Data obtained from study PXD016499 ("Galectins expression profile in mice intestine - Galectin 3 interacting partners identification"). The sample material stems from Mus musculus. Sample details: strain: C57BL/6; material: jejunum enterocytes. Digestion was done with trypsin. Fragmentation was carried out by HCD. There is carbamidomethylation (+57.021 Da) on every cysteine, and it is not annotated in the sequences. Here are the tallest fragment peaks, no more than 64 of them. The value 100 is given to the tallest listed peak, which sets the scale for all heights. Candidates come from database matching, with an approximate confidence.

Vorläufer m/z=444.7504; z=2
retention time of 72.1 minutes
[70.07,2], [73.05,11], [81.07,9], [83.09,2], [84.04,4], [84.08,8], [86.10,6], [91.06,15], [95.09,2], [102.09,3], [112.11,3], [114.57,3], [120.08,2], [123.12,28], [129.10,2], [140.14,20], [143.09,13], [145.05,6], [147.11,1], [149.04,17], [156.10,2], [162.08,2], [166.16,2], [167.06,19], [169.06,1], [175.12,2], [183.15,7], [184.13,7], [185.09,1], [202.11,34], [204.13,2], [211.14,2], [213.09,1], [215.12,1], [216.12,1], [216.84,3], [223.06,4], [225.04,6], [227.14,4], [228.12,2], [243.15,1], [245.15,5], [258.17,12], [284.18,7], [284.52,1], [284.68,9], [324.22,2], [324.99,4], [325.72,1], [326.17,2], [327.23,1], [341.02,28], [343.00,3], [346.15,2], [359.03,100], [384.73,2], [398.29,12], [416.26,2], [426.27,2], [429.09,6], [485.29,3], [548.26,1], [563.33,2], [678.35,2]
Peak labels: y_1 +R (175.12) | y_3 +LQ (416.26) | y_4 +F (563.33) | y_5 +D (678.35) | b_2 +LP (211.14) | b_3 +D (326.17) | a_2 (183.15) | imm P (70.07) | imm Q-17 (84.04) | imm L/I (86.10) | imm F (120.08)
Interpretation: LPDFLQR
Match confidence: highly likely
Modified residues: none | From protein: Serine/threonine-protein kinase ULK1 (Ulk1, O70405) | Residues: 607-613 | Species: Mus musculus | Neutral mass: 887.486 Da | Order taken from the database: L1-P2, L5-Q6